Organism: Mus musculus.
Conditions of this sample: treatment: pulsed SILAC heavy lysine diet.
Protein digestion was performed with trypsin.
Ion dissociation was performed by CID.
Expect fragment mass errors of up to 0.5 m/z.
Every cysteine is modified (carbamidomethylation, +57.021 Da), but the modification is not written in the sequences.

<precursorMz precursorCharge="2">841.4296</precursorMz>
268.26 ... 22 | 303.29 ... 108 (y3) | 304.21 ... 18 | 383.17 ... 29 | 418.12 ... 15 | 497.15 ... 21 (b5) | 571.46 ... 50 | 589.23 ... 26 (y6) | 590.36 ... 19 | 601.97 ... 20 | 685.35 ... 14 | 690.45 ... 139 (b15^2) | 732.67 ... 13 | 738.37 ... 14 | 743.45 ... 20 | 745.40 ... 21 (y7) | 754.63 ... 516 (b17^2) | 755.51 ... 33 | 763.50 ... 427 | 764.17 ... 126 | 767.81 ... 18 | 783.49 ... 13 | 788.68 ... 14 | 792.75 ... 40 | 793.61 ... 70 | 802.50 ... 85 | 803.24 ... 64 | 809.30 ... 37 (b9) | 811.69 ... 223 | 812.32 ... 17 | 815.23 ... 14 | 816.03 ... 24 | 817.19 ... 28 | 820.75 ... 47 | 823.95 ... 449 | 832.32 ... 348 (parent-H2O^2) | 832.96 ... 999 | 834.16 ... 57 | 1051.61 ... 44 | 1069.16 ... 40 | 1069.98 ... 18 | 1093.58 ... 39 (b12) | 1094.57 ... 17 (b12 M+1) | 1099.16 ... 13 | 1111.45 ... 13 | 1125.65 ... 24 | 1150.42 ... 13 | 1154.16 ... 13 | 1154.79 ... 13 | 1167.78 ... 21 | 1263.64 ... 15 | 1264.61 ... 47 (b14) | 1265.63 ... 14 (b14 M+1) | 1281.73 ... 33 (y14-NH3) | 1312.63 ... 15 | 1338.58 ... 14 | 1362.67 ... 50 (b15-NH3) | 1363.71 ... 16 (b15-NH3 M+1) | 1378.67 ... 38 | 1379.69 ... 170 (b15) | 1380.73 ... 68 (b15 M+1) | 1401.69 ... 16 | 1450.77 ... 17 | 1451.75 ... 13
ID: GRP(+15.99)GLP(+15.99)GAAGARGNDGAR
Chance of being right: 0.75